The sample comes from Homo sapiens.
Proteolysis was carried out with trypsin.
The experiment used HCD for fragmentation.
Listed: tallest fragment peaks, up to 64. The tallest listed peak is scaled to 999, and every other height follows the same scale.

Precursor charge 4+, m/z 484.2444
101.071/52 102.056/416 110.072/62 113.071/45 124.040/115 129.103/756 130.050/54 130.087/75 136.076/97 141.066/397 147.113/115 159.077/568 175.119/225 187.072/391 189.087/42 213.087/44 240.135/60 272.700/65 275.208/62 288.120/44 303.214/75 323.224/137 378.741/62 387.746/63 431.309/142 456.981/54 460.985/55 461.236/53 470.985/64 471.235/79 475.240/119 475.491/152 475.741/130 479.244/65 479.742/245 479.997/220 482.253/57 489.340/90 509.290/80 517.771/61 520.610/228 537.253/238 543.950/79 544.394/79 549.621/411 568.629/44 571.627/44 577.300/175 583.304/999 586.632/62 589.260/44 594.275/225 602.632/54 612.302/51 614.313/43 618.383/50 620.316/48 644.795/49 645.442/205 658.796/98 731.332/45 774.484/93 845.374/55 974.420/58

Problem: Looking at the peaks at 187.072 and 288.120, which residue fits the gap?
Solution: Delta = 101.048; match: threonine (T) (residue mass 101.048).

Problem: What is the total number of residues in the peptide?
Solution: 17 residues in total.

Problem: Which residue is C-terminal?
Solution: That is arginine (R).

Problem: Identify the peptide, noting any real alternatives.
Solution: GETSGRVDDNEETIKKR - very high, 99%

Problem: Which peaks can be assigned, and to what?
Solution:
ion	m/z
imm. E	102.056
a2	159.077
y1	175.119
b2	187.072
internal-TS	189.087
y4(2+)	272.700
b3	288.120
y2	303.214
y5(2+)	323.224
y6-H2O(2+)	378.741
y6(2+)	387.746
y3	431.309
p-H2O(4+)	479.742
p-H2O(4+) 13C	479.997
y8(2+)	509.290
y13(3+)	520.610
y4	544.394
y14(3+)	549.621
y15(3+)	583.304
y5	645.442
y6	774.484

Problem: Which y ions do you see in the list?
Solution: y1, y2, y3, y4, y5, y6, y8, y13, y14 and y15.

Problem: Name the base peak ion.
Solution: The peak at m/z 583.304 comes from y15(3+), that is, the last 15 residues (TSGRVDDNEETIKKR), charge 3+.

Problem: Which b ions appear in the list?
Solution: b2 and b3.

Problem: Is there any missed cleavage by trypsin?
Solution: The chain stayed uncut after R6, K15 and K16, which makes 3.